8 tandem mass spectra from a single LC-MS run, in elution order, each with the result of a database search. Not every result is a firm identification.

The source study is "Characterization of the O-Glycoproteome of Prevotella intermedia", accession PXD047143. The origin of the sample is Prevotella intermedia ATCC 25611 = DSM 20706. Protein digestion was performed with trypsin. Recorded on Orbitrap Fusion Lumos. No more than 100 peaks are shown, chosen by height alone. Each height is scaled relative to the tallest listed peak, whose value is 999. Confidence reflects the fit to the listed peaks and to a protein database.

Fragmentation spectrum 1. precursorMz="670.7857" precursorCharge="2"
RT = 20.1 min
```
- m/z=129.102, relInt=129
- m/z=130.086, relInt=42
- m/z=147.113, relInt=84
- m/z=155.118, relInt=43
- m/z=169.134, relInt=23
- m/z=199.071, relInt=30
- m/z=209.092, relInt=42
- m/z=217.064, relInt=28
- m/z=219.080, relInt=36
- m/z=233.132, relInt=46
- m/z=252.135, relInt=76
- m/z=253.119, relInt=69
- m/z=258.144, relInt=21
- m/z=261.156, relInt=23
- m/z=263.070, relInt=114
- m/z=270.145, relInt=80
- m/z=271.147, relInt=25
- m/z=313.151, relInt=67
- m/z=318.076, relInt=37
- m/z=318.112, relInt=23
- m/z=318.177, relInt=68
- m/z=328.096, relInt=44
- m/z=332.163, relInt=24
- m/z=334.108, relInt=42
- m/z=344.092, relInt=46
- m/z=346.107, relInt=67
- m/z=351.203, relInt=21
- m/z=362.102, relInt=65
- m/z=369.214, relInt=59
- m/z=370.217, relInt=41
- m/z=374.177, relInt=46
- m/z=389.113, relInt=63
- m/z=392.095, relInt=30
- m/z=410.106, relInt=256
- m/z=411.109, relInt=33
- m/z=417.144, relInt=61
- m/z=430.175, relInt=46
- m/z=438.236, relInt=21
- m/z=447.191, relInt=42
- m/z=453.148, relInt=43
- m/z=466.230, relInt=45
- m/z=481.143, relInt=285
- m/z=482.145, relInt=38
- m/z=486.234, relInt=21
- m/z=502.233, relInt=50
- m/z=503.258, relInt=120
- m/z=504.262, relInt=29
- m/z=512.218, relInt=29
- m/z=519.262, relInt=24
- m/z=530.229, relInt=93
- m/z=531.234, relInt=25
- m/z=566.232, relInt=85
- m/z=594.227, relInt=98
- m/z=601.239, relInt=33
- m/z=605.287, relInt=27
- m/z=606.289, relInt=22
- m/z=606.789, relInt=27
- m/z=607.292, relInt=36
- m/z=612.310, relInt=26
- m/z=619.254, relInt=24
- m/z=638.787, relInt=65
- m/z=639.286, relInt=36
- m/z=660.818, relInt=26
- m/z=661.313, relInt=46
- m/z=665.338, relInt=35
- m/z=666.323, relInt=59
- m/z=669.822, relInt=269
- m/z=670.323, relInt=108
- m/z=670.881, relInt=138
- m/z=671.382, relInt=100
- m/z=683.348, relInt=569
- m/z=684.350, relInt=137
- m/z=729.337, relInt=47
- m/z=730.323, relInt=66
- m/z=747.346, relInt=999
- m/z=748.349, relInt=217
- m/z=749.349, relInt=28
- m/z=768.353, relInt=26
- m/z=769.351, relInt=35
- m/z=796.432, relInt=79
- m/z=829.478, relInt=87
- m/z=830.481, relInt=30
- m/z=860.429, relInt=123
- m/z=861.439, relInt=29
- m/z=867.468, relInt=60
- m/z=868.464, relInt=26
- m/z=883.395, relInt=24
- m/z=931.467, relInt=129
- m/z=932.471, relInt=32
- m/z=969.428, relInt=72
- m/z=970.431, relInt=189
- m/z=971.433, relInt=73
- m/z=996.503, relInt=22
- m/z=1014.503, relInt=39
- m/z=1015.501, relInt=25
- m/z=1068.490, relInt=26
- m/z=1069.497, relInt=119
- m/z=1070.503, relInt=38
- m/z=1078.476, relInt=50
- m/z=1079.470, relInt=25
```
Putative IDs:
1) MDM[Dioxidation]ALPM[Oxidation]GQGNK (favoured, 75%)
2) M[Dioxidation]DMALPM[Oxidation]GQGNK (outside chance, 10%)
What each peak is, assuming the first:
147.113	y1 +K
261.156	y2 +N
318.177	y3 +G
503.258	y5 +GQ
747.346	y7 +PM[Oxidation]
374.177	y7^2+
860.429	y8 +L
931.467	y9 +A
410.106	b3 +MDM[Dioxidation]
481.143	b4 +A
594.227	b5 +L
129.102	y1-18
130.086	y1-17
486.234	y5-17
683.348	y7-64
730.323	y7-17
796.432	y8-64
867.468	y9-64
392.095	b3-18
219.080	a2
453.148	a4
566.232	a5
638.787	precursor-64^2+
430.175	int(PM[Oxidation]GQ)
601.239	int(PM[Oxidation]GQGN)
411.109	b3 isotope
482.145	b4 isotope
504.262	y5 isotope
639.286	precursor-64^2+ isotope
684.350	y7-64 isotope
748.349	y7 isotope
749.349	y7 2nd isotope
861.439	y8 isotope
868.464	y9-64 isotope
932.471	y9 isotope

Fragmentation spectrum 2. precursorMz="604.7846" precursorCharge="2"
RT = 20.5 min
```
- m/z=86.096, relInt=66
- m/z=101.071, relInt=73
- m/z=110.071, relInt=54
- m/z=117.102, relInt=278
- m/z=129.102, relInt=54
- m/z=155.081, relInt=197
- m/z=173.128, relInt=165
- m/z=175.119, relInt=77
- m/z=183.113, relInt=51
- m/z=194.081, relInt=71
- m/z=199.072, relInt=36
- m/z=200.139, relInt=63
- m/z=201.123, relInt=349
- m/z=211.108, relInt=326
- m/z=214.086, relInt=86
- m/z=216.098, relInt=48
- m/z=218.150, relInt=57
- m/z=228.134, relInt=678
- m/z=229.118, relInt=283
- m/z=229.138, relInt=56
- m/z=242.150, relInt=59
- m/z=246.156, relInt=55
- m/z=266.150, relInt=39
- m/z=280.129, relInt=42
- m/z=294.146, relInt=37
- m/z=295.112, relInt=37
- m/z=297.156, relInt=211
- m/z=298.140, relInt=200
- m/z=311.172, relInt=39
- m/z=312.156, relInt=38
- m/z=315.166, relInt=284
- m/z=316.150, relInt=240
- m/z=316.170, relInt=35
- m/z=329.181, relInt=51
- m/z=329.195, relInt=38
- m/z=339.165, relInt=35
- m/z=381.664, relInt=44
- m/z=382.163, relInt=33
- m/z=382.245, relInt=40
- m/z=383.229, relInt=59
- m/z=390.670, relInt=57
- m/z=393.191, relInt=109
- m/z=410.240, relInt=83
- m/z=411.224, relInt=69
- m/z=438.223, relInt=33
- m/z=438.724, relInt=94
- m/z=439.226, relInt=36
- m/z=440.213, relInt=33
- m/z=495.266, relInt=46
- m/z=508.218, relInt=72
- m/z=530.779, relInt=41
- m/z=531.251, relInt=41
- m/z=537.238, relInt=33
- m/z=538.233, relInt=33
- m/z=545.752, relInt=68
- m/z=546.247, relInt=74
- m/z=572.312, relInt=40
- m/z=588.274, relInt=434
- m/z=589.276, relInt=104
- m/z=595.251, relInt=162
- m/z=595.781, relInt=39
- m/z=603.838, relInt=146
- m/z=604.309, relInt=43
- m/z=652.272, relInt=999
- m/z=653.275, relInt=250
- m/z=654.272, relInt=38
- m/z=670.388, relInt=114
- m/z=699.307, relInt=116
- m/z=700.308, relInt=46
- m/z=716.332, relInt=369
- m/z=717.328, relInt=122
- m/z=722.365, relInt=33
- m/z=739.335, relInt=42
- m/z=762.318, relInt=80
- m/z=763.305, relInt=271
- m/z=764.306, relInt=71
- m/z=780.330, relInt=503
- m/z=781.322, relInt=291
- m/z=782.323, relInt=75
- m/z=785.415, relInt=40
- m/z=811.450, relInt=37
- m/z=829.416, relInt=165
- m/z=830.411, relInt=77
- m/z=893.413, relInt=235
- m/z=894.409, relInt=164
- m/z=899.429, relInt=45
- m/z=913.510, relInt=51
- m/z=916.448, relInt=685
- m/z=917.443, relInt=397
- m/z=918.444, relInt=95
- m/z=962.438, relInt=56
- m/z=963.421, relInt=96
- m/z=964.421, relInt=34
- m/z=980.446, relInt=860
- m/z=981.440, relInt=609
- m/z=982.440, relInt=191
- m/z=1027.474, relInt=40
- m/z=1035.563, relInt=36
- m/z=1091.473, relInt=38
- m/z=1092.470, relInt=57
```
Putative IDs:
1) VQSLQGSDM[Oxidation]AR with an M+1 precursor (probable, 85%)
What each peak is:
175.119	y1 +R
246.156	y2 +A
393.191	y3 +M[Oxidation]
508.218	y4 +D
595.251	y5 +S
652.272	y6 +G
780.330	y7 +Q
390.670	y7^2+
893.413	y8 +L
980.446	y9 +S
228.134	b2 +VQ
315.166	b3 +S
329.195	y3-64
531.251	y5-64
588.274	y6-64
716.332	y7-64
762.318	y7-18
763.305	y7-17
381.664	y7-18^2+
829.416	y8-64
916.448	y9-64
963.421	y9-17
1091.473	y10-17
545.752	y10-18^2+
546.247	y10-17^2+
211.108	b2-17
297.156	b3-18
298.140	b3-17
410.240	b4-18
411.224	b4-17
200.139	a2
595.781	precursor-17^2+
173.128	int(SL-28)
183.113	int(SL-18)
201.123	int(SL)
216.098	int(QS)
242.150	int(LQ)
311.172	int(QSL-18)
329.181	int(QSL)
86.096	imm(L/I)
101.071	imm(Q)
229.138	b2 isotope
316.170	b3 isotope
382.163	y7-18^2+ isotope
589.276	y6-64 isotope
653.275	y6 isotope
654.272	y6 2nd isotope
764.306	y7-17 isotope
894.409	y8 isotope
917.443	y9-64 isotope
918.444	y9-64 2nd isotope
964.421	y9-17 isotope
1092.470	y10-17 isotope

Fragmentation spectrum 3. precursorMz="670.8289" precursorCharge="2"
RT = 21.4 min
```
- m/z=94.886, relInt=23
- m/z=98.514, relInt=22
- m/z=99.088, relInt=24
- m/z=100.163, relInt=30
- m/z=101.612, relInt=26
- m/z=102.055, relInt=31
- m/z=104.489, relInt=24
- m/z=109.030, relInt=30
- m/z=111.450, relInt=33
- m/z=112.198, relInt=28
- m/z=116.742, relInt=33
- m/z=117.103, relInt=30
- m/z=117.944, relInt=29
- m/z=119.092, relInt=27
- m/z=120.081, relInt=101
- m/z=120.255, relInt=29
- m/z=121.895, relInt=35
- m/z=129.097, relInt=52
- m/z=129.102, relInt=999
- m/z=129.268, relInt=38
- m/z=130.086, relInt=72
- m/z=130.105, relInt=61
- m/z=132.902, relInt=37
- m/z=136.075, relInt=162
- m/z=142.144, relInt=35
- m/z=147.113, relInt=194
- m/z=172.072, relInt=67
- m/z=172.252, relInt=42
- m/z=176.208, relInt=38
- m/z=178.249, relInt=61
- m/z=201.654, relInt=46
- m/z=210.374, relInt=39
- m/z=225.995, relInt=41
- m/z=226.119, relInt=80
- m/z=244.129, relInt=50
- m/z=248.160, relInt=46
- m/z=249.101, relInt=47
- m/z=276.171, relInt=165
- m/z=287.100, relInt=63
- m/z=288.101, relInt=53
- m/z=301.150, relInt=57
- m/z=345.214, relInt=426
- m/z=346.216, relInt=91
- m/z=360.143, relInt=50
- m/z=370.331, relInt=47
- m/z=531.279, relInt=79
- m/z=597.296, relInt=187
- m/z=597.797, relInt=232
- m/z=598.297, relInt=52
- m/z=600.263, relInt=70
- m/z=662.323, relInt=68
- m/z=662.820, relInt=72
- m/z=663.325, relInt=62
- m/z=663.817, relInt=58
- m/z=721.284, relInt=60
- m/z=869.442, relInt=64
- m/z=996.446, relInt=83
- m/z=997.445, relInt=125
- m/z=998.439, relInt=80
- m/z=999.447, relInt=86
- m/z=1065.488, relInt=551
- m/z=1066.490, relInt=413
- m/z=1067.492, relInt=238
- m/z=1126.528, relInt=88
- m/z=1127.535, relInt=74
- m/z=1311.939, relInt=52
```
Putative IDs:
1) FKGSNM[Dioxidation]LGEPTK (probable, 90%)
What each peak is:
147.113	y1 +K
248.160	y2 +T
345.214	y3 +P
531.279	y5 +GE
1065.488	y10
597.296	y11^2+ +K
276.171	b2 +FK
996.446	b9
129.102	y1-18
130.086	y1-17
662.323	precursor-17^2+
102.055	imm(E)
120.081	imm(F)
130.105	y1-18 isotope
346.216	y3 isotope
597.797	y11^2+ isotope
598.297	y11^2+ 2nd isotope
662.820	precursor-17^2+ isotope
663.325	precursor-17^2+ 2nd isotope
1066.490	y10 isotope
1067.492	y10 2nd isotope

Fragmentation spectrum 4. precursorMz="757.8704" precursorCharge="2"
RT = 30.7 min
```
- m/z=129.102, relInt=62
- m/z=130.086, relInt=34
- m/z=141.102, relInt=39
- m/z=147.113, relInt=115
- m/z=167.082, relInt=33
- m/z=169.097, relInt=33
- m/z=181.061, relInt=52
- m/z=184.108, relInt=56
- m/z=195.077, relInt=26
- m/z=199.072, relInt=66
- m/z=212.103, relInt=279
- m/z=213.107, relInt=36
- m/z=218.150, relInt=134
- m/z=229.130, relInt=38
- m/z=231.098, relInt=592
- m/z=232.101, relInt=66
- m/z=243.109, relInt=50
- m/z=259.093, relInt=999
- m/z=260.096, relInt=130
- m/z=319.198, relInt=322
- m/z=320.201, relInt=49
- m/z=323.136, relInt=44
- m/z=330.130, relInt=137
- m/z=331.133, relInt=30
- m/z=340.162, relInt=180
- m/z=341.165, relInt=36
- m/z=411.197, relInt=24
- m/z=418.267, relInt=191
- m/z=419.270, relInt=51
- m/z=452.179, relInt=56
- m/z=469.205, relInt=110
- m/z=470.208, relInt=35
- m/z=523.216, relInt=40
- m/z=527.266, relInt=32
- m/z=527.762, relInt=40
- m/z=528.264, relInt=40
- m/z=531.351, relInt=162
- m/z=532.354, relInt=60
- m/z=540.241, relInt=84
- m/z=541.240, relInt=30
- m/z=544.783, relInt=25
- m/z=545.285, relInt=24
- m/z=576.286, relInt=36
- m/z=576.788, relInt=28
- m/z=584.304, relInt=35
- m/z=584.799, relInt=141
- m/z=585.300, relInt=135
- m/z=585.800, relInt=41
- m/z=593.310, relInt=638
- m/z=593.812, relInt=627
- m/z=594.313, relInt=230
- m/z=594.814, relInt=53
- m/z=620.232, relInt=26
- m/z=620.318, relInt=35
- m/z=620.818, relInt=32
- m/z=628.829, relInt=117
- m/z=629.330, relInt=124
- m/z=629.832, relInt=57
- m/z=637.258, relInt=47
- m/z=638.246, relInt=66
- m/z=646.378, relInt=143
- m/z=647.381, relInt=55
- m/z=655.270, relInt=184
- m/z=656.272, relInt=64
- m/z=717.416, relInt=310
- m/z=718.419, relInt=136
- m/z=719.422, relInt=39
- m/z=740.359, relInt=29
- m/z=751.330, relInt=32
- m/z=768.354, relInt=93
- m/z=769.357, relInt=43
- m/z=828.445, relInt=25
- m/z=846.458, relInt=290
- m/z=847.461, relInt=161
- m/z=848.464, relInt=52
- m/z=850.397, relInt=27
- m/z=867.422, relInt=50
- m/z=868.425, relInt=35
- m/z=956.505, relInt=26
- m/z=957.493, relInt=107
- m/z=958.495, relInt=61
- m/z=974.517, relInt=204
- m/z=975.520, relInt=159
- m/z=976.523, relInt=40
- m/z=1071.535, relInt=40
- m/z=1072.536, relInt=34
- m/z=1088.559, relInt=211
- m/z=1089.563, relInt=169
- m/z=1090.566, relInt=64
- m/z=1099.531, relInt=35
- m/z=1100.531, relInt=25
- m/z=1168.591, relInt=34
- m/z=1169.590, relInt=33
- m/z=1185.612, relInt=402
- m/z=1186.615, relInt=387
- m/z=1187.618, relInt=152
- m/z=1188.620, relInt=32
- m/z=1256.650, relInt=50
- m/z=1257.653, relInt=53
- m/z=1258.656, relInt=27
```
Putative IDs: unassigned

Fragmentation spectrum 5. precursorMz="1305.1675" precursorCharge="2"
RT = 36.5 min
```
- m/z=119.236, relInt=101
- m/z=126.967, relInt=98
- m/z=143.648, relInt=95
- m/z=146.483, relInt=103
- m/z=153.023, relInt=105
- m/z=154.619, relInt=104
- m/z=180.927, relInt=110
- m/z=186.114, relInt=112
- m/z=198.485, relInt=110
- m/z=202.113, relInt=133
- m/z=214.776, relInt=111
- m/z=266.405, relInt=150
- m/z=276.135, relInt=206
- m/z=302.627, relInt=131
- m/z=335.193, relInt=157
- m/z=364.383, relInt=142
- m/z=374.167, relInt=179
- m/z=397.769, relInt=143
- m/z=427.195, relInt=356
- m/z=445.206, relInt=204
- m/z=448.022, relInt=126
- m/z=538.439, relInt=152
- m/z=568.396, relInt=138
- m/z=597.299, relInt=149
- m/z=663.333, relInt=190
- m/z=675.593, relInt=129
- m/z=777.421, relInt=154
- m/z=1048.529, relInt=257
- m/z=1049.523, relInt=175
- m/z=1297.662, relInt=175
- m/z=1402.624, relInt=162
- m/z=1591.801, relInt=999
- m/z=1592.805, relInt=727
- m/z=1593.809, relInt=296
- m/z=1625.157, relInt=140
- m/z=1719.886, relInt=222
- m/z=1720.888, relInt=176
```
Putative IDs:
1) GTNTAIGFQKPMTITGGGTLNAE[Methyl]STK (uncertain, 40%)
What each peak is:
335.193	y3 +STK
663.333	y6 +NAE[Methyl]
1048.529	y11
1591.801	y16
1719.886	y17 +K
374.167	b4
445.206	b5 +A
427.195	b5-18
597.299	b7-18
276.135	int(FQ)
1592.805	y16 isotope
1593.809	y16 2nd isotope
1720.888	y17 isotope

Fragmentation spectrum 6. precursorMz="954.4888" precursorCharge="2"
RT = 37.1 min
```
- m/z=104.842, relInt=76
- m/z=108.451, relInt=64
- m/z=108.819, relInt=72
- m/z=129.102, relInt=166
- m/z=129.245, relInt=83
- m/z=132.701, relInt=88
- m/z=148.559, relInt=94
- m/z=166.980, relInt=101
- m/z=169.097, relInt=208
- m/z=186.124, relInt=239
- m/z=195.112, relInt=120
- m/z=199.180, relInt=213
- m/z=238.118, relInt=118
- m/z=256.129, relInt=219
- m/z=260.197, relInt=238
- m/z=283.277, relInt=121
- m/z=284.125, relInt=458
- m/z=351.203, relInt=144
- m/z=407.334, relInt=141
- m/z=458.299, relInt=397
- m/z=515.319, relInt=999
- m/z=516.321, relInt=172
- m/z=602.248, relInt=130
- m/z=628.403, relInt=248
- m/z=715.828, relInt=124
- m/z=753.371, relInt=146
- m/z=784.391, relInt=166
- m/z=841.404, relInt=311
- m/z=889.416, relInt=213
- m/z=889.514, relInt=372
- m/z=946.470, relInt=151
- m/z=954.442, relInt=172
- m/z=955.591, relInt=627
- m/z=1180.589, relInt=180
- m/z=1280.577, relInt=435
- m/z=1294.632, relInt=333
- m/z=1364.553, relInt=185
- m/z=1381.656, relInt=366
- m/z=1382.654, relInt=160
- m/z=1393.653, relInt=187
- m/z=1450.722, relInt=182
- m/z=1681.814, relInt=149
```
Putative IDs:
1) LLDK[Carbamidomethyl]SNC[Carbamidomethyl]MGGFIGPTIK (favoured, 70%)
What each peak is:
260.197	y2 +IK
458.299	y4 +PT
515.319	y5 +G
628.403	y6 +I
889.514	y9 +GGF
1180.589	y11 +C[Carbamidomethyl]M
1294.632	y12 +N
1381.656	y13 +S
1681.814	y15 +DK[Carbamidomethyl]
841.404	y15^2+
1280.577	b11
1393.653	b12 +I
129.102	y1-18
199.180	a2
238.118	int(GPT-18)
256.129	int(GPT)
516.321	y5 isotope
1382.654	y13 isotope

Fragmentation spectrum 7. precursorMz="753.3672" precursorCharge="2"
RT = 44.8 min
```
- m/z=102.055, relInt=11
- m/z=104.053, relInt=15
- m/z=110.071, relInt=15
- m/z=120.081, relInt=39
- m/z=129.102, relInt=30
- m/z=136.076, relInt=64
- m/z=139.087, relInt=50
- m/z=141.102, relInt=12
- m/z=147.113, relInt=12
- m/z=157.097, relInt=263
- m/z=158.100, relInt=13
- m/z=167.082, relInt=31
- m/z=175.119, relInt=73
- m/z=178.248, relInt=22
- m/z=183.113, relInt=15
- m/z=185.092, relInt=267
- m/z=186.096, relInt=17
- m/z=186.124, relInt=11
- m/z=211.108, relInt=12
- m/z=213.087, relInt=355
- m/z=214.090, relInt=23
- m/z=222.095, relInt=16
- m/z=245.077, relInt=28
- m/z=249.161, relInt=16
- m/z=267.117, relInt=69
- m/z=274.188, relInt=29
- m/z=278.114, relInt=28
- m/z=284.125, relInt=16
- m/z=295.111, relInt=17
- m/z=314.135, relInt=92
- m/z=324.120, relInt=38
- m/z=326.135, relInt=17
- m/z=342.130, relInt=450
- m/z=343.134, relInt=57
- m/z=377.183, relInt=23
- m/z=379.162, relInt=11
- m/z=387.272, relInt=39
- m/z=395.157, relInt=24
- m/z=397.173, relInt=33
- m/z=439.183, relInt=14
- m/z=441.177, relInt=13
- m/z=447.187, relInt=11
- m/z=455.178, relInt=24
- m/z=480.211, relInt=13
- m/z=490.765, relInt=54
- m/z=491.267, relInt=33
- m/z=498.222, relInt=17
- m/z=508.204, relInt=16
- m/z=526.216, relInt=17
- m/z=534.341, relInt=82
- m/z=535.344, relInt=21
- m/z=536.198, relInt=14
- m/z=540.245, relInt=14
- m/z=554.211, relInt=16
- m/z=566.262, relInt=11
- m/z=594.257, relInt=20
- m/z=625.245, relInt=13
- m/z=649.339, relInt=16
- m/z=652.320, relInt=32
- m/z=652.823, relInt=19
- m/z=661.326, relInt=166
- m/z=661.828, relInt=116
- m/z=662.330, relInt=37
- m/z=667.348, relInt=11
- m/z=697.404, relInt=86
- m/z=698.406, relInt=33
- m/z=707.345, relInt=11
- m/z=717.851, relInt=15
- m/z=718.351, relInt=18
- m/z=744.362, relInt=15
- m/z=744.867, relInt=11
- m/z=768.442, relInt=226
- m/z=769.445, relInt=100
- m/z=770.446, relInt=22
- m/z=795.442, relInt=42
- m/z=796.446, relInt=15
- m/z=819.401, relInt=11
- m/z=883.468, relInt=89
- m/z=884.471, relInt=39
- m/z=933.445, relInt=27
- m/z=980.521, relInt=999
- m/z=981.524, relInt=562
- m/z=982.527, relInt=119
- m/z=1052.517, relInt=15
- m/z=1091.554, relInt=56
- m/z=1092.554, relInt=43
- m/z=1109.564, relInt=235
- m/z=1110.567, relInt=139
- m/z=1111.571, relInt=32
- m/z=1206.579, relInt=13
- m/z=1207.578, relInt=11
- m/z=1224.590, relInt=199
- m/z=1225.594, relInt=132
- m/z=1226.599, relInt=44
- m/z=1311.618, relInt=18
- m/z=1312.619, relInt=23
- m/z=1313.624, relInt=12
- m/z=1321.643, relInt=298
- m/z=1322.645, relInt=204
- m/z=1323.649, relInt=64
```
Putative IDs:
1) [Delta:H(2)C(2)]-ASPDEPDAYFLVR (uncertain, 40%)
What each peak is:
175.119	y1 +R
274.188	y2 +V
387.272	y3 +L
534.341	y4 +F
697.404	y5 +Y
768.442	y6 +A
883.468	y7 +D
980.521	y8 +P
490.765	y8^2+
1109.564	y9 +E
1224.590	y10 +D
1321.643	y11 +P
661.326	y11^2+
185.092	b2 +[Delta:H(2)C(2)]-AS
397.173	b4 +PD
526.216	b5 +E
1091.554	y9-18
1206.579	y10-18
652.320	y11-18^2+
167.082	b2-18
379.162	b4-18
508.204	b5-18
157.097	a2
498.222	a5
744.362	precursor-18^2+
213.087	int(PD)
245.077	int(DE)
284.125	int(PDA)
324.120	int(PDE-18)
342.130	int(PDE)
439.183	int(PDEP)
447.187	int(PDAY)
554.211	int(PDEPD)
594.257	int(PDAYF)
625.245	int(PDEPDA)
707.345	int(PDAYFL)
102.055	imm(E)
120.081	imm(F)
136.076	imm(Y)
158.100	a2 isotope
186.096	b2 isotope
214.090	int(PD) isotope
343.134	int(PDE) isotope
491.267	y8^2+ isotope
535.344	y4 isotope
652.823	y11-18^2+ isotope
661.828	y11^2+ isotope
662.330	y11^2+ 2nd isotope
698.406	y5 isotope
744.867	precursor-18^2+ isotope
769.445	y6 isotope
770.446	y6 2nd isotope
884.471	y7 isotope
981.524	y8 isotope
982.527	y8 2nd isotope
1092.554	y9-18 isotope
1110.567	y9 isotope
1111.571	y9 2nd isotope
1207.578	y10-18 isotope
1225.594	y10 isotope
1226.599	y10 2nd isotope
1322.645	y11 isotope
1323.649	y11 2nd isotope

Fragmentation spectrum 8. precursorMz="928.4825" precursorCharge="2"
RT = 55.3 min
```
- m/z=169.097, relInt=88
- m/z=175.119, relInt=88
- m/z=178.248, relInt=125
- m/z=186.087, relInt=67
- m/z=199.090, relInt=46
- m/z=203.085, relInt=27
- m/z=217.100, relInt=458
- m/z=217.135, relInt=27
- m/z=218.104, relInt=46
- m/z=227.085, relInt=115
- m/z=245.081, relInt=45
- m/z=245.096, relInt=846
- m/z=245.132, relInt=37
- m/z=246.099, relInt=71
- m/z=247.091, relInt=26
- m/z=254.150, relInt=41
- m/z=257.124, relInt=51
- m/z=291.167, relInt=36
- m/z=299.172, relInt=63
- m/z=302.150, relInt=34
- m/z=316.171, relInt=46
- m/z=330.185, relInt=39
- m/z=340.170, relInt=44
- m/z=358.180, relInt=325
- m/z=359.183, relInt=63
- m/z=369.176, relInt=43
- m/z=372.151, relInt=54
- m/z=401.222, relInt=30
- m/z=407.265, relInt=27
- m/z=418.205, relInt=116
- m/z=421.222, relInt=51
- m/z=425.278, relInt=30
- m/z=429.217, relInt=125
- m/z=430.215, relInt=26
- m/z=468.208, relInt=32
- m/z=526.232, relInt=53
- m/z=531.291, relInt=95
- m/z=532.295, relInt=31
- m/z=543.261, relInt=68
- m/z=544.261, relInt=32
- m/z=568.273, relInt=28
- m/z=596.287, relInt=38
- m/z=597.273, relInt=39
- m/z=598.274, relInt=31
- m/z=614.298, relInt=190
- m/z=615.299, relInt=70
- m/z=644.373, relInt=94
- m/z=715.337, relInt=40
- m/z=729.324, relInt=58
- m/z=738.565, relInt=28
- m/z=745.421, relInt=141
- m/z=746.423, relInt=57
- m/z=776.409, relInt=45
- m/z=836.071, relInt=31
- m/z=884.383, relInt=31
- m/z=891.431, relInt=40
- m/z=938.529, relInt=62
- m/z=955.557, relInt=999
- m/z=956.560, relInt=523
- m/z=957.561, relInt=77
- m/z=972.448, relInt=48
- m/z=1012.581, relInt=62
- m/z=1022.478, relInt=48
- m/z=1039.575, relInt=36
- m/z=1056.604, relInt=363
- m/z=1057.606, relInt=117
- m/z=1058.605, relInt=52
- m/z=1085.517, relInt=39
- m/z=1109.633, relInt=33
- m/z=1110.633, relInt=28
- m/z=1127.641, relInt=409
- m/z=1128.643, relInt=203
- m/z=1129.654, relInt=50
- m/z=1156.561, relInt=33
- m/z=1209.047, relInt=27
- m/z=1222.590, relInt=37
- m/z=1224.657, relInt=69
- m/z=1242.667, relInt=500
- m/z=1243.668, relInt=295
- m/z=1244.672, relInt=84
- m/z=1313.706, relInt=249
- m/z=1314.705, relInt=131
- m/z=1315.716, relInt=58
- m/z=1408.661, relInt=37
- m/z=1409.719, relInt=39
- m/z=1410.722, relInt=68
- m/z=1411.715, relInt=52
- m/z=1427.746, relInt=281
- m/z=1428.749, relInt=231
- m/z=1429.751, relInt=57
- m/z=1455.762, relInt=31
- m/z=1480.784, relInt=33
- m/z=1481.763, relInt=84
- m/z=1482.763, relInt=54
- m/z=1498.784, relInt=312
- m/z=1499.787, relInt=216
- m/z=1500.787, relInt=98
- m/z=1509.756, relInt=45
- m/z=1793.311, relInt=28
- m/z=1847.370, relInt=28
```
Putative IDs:
1) [Acetyl]-AMIANADATPLTLLNER (favoured, 75%)
What each peak is:
175.119	y1 +R
418.205	y3 +NE
531.291	y4 +L
644.373	y5 +L
745.421	y6 +T
955.557	y8 +PL
1056.604	y9 +T
1127.641	y10 +A
1242.667	y11 +D
1313.706	y12 +A
1427.746	y13 +N
1498.784	y14 +A
245.096	b2 +[Acetyl]-AM
358.180	b3 +I
429.217	b4 +A
543.261	b5 +N
614.298	b6 +A
729.324	b7 +D
938.529	y8-17
1039.575	y9-17
1109.633	y10-18
1224.657	y11-18
1410.722	y13-17
1480.784	y14-18
1481.763	y14-17
227.085	b2-18
340.170	b3-18
526.232	b5-17
596.287	b6-18
597.273	b6-17
884.383	b9-17
217.100	a2
330.185	a3
401.222	a4
186.087	int(AN)
245.132	int(MI)
257.124	int(ANA)
299.172	int(IAN)
316.171	int(MIA)
372.151	int(ANAD)
425.278	int(PLTL)
430.215	int(MIAN)
218.104	a2 isotope
246.099	b2 isotope
359.183	b3 isotope
532.295	y4 isotope
544.261	b5 isotope
598.274	b6-17 isotope
615.299	b6 isotope
746.423	y6 isotope
956.560	y8 isotope
957.561	y8 2nd isotope
1057.606	y9 isotope
1058.605	y9 2nd isotope
1110.633	y10-18 isotope
1128.643	y10 isotope
1129.654	y10 2nd isotope
1243.668	y11 isotope
1244.672	y11 2nd isotope
1314.705	y12 isotope
1315.716	y12 2nd isotope
1411.715	y13-17 isotope
1428.749	y13 isotope
1429.751	y13 2nd isotope
1482.763	y14-17 isotope
1499.787	y14 isotope
1500.787	y14 2nd isotope